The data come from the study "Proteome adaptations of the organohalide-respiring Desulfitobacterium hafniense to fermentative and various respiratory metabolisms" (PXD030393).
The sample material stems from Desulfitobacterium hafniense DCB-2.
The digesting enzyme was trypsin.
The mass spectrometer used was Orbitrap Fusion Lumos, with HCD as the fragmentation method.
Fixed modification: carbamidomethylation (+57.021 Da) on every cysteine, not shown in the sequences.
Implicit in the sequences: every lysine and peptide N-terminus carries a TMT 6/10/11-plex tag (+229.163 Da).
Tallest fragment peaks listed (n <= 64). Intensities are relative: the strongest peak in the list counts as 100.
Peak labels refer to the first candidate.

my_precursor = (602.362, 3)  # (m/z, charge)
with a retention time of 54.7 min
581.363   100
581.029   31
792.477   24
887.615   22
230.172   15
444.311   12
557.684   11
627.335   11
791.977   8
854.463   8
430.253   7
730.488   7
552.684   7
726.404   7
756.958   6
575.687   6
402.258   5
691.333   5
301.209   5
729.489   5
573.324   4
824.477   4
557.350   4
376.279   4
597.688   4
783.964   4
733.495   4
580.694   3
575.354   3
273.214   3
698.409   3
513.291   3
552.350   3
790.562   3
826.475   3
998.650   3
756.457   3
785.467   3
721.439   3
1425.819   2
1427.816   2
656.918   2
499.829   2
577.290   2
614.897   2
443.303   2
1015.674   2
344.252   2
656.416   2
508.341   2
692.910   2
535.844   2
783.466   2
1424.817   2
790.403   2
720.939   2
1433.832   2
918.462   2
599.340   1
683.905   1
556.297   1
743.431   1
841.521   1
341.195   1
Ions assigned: y1 at 376.279, y3 at 790.562, y4 at 887.615, y4²⁺ at 444.311, y5 at 1015.674, y5²⁺ at 508.341, y7²⁺ at 614.897, b1 at 301.209, b2 at 430.253, b3 at 577.290, b4 at 691.333, b5 at 790.403, b6 at 918.462, y5-NH3 at 998.650, y5-NH3²⁺ at 499.829, b3-CH4SO at 513.291, b4-CH4SO at 627.335, b5-CH4SO at 726.404, b6-CH4SO at 854.463, a1 at 273.214, a2 at 402.258, precursor-CH4SO³⁺ at 581.029, cleaved tag at 230.172
Putative peptide: AEM(+15.99)NVQPGKK
Confidence: 99%
PTMs: oxidation on M3; Theoretical neutral mass: 1804.0485 Da; Cleavages seen: 8 of 9; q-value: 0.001; Stretches of unproven order: G8-K9